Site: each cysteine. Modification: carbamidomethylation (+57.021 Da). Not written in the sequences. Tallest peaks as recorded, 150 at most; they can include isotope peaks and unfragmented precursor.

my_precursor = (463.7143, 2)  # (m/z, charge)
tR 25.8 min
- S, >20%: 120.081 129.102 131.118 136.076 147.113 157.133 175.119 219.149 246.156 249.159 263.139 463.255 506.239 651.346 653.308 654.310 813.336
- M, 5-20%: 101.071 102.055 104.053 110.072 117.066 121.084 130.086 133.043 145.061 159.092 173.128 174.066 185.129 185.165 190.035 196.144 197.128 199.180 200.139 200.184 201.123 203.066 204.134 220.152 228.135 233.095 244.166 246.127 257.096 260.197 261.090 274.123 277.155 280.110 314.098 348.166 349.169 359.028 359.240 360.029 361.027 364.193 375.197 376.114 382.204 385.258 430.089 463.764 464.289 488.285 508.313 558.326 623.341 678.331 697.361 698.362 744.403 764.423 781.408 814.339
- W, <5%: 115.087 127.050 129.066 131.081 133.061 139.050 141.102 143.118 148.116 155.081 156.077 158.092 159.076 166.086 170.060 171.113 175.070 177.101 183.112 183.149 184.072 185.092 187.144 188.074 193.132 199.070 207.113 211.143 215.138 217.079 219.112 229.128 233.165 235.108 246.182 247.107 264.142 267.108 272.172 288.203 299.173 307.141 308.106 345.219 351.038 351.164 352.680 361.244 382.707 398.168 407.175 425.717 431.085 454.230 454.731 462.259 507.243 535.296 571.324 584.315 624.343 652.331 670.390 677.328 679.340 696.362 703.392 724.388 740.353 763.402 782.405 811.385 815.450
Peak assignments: 175.119 = y(1)+ +R, 246.156 = y(2)+ +A, 375.197 = y(3)+ +E, 506.239 = y(4)+ +M, 653.308 = y(5)+ +F, 813.336 = y(6)+ +C, 407.175 = y(6)++, 274.123 = b(2)+ +LC, 158.092 = y(1)-NH3+, 229.128 = y(2)-NH3+, 398.168 = y(6)-H2O++, 246.127 = a(2)+, 102.055 = imm E, 104.053 = imm M, 120.081 = imm F, 133.043 = imm C(cam), 121.084 = imm F isotope, 507.243 = y(4)+ isotope, 654.310 = y(5)+ isotope, 814.339 = y(6)+ isotope
Plausible peptides:
  LCFMEAR: 99%
PTMs: only the fixed ones | Elemental formula: C39H63N11O11S2 | Calculated monoisotopic mass: 925.4150 Da | Mass error: -1.0 ppm | Share of listed intensity explained: 27% | Bond coverage: 6 of 6 | Source protein: KIF-binding protein (KIFBP, Q96EK5) | Species: Homo sapiens | Measured neutral mass: 925.414 Da | Order not shown by the fragments: none

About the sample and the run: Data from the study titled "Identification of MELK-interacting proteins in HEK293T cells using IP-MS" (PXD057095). Organism(s): Homo sapiens. The sample: strain: HEK293T; material: cell lysate; extract: anti-FLAG immunoprecipitate, 3×FLAG peptide eluate; time: 48 h after transfection. Cleaved with trypsin. Instrument and fragmentation method: Q Exactive HF, HCD.